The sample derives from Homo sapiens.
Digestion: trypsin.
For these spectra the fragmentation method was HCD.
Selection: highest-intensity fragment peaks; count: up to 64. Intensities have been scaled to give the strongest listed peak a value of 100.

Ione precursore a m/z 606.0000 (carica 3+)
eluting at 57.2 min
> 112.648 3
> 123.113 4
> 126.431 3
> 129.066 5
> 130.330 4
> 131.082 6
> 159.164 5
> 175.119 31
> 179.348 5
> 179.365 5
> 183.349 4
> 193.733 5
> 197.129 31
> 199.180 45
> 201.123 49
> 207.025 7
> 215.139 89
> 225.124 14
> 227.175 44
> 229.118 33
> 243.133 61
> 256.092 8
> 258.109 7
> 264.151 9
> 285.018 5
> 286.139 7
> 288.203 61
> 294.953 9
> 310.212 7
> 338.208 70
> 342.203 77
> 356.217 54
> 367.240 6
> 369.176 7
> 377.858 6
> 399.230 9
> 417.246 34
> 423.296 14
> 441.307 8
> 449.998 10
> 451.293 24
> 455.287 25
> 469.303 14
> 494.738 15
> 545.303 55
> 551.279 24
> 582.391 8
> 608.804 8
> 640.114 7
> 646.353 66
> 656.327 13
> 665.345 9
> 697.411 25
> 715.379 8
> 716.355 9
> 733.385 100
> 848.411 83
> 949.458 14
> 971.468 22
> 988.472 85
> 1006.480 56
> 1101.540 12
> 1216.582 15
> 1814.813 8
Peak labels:
733.39	y(6)
215.14	a(2)
988.47	y(9)-H2O
848.41	y(7)
342.20	int. LLD
338.21	b(3)-H2O
646.35	y(5)
243.13	b(2)
288.20	y(2)
1006.48	y(9)
545.30	y(4)
356.22	b(3)
201.12	int. LD-CO
199.18	int. LL-CO
227.18	int. LL
417.25	y(3)
229.12	int. LD
175.12	y(1)
697.41	b(6)
455.29	int. LLLD
551.28	y(10)-H2O^2
451.29	b(4)-H2O
494.74	y(9)-H2O^2
1216.58	y(11)-H2O
225.12	b(2)-H2O
469.30	b(4)
949.46	y(8)
264.15	y(4)-H2O^2
716.36	y(6)-NH3
582.39	b(5)
441.31	a(4)
715.38	y(6)-H2O
258.11	int. QE
286.14	int. DLG
Candidates, best first:
* ELLLLDLGTDSTQELR (90%)
Mods: none; Chemical formula: C78H134N20O29; Monoisotopic mass: 1814.9626 Da; Precursor mass error: +8.6 ppm; Explained intensity: 84%; Backbone bonds with an ion: 14 of 15; From protein: Translin-associated factor X-interacting protein 1 (TSNAXIP1, Q2TAA8); Location: 58-73; Taxon: Homo sapiens; Observed mass: 1814.978 Da; Order not fixed by the main ion series: E1-L2